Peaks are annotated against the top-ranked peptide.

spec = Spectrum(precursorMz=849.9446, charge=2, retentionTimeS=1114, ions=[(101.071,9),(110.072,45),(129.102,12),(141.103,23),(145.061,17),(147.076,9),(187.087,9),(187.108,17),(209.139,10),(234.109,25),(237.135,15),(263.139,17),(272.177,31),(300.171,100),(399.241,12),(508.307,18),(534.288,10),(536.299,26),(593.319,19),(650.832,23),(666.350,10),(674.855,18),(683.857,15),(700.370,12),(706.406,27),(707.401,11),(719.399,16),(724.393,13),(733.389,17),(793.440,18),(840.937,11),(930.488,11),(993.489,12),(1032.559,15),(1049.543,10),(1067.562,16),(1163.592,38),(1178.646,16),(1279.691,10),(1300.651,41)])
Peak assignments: y2 +GA (147.076) | y3 +S (234.109) | y10 (993.489) | y12 +GL (1163.592) | y13 +H (1300.651) | y13^2 (650.832) | y14^2 +V (700.370) | b2 +LW (300.171) | b3 +V (399.241) | b4 +H (536.299) | b5 +G (593.319) | b6 +L (706.406) | b7 +S (793.440) | b10 +KEQ (1178.646) | b11 +T (1279.691) | b12^2 +S (683.857) | b13^2 +V (733.389) | b9-18 (1032.559) | b12-18^2 (674.855) | b13-18^2 (724.393) | a2 (272.177) | a4 (508.307) | prec-18^2 (840.937) | int. SG (145.061) | int. SV (187.108) | int. VH-28 (209.139) | int. VH (237.135) | Imm-Q (101.071) | Imm-H (110.072)
Possible peptides:
1. LWVHGLSKEQTSVSGA (very strong)
PTMs: none | Calculated mass: 1697.8737 Da | Explained intensity: 81% | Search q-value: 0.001 | Organism: Homo sapiens

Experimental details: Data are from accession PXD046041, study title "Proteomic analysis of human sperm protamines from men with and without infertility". The sample analysed here came from Homo sapiens. The sample: material: sperm; extract: acid-extracted protamines, gel bands of protamine 1 and 2. The peptides result from digestion with trypsin. The instrument used was Orbitrap Fusion Lumos.